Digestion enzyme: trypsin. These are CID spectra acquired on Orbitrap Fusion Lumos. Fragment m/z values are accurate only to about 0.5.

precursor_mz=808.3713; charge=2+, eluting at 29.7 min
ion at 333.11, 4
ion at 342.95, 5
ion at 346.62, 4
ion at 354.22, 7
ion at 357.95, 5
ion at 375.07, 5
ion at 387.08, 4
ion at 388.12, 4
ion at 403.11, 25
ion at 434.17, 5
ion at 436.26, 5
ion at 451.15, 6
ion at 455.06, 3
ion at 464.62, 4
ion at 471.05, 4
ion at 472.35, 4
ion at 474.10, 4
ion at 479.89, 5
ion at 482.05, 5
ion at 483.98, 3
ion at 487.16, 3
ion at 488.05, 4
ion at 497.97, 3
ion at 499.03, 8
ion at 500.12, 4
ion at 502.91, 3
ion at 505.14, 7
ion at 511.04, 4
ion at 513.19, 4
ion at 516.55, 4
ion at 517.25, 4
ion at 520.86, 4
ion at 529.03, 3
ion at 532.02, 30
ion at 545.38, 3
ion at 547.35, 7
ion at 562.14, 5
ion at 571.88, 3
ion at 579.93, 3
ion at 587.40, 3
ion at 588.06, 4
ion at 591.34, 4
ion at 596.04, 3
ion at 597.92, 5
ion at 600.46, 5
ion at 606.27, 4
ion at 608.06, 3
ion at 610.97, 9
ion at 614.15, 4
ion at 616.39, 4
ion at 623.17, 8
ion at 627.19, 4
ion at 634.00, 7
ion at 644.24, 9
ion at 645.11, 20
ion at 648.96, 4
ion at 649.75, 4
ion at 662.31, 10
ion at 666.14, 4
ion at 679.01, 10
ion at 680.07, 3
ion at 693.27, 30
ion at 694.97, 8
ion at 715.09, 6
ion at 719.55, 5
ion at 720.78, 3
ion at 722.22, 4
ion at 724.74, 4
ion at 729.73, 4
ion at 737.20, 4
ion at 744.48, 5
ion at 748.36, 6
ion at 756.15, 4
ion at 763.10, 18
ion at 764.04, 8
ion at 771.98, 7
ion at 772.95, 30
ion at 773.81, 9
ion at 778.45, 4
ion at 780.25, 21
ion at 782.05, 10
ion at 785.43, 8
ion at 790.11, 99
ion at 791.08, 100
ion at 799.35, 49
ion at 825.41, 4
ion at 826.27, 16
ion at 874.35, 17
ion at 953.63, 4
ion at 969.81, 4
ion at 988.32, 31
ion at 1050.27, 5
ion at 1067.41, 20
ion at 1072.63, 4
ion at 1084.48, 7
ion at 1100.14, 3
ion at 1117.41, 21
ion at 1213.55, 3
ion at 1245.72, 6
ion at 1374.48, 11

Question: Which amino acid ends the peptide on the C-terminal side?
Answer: It is arginine (R).

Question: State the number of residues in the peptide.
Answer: It contains 12 residues.

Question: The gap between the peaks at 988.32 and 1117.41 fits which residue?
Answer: The separation is 129.09, consistent with glutamate (E) at residue mass 129.04.

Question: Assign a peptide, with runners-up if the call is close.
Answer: QLEQENTQLEC[Nethylmaleimide]R - very strong

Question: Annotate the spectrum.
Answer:
ion	m/z
y2	403.11
y3	532.02
y4	645.11
y5	772.95
y6	874.35
y7	988.32
y8	1117.41
y9++	623.17
y10	1374.48
b4	499.03
b9	1084.48
b10	1213.55
y4-H2O	627.19
b4-NH3	482.05
b5-NH3	610.97
b7-NH3	826.27
b9-NH3	1067.41
a4	471.05
parent-H2O++	799.35
b4 iso1	500.12
y5 iso1	773.81